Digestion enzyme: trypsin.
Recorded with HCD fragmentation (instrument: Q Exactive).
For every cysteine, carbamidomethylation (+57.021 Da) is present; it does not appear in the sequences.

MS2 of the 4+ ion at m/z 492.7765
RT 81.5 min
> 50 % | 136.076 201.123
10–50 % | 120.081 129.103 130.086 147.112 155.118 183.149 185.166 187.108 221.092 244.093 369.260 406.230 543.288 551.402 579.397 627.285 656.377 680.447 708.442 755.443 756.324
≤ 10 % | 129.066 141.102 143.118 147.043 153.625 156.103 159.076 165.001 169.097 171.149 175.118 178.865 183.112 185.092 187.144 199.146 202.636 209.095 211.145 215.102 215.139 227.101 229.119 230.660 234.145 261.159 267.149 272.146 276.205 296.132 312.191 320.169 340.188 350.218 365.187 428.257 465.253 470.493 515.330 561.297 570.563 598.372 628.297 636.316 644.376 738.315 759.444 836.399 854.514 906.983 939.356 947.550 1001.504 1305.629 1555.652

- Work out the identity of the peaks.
  147.112: y(1), 406.230: y(4), 543.288: y(5), 272.146: y(5)^2, 656.377: y(6), 755.443: y(7), 854.514: y(8), 369.260: b(3), 579.397: b(5), 708.442: b(6), 129.103: y(1)-H2O, 130.086: y(1)-NH3, 185.166: a(2), 551.402: a(5), 680.447: a(6), 244.093: int(GAD), 340.188: int(PIE), 350.218: int(VIH), 136.076: immonium Y

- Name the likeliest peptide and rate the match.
  LVRPIEYGADVVIHSATK
P(correct): 99%

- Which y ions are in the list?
  y1, y4, y5, y6, y7 and y8.

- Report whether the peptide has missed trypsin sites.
  The peptide contains none.

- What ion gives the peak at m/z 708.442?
  You are looking at b(6) at m/z 708.442, which corresponds to the first 6 residues (LVRPIE), charge 1+.